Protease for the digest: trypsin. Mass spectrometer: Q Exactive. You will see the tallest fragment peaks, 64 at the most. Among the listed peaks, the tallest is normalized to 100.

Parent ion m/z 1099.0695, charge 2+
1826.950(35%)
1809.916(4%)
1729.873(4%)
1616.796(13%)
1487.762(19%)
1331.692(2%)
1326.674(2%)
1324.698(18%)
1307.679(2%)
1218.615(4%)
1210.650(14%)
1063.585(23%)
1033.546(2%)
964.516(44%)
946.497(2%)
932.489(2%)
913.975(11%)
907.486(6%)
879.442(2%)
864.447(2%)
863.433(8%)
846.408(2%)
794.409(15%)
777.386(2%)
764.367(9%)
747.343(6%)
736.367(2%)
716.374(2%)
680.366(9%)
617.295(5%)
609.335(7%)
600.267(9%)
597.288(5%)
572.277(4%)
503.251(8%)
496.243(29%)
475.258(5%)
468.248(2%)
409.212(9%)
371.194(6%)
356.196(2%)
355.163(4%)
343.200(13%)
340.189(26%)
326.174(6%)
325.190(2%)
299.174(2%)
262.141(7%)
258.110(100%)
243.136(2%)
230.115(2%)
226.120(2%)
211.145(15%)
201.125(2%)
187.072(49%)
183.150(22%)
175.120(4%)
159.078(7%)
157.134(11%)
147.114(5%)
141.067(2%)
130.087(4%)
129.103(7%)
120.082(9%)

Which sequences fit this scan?
GEAIPLEYNFVGLNAISFDK [0.99]

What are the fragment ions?
258.11 (b3), 187.07 (b2), 964.52 (y9), 1826.95 (y16), 496.24 (y4), 340.19 (PLE internal), 1063.59 (y10), 183.15 (IP-CO internal), 1487.76 (y13), 1324.70 (y12), 211.15 (IP internal), 794.41 (y7), 1210.65 (y11), 1616.80 (y14), 343.20 (a4), 913.98 (y16^2), 764.37 (PLEYNF internal), 120.08 (imm F), 680.37 (y6), 409.21 (y3), 503.25 (PLEY internal), 129.10 (y1-H2O), 262.14 (y2), 159.08 (a2), 371.19 (b4), 907.49 (y8), 147.11 (y1), 617.30 (PLEYN internal), 1809.92 (y16-NH3), 130.09 (y1-NH3), 468.25 (b5), 1307.68 (y12-NH3), 201.13 (IS internal), 230.12 (a3), 243.14 (LE internal), 299.17 (LNA internal), 777.39 (y7-NH3), 946.50 (y9-H2O), 356.20 (GLNA internal)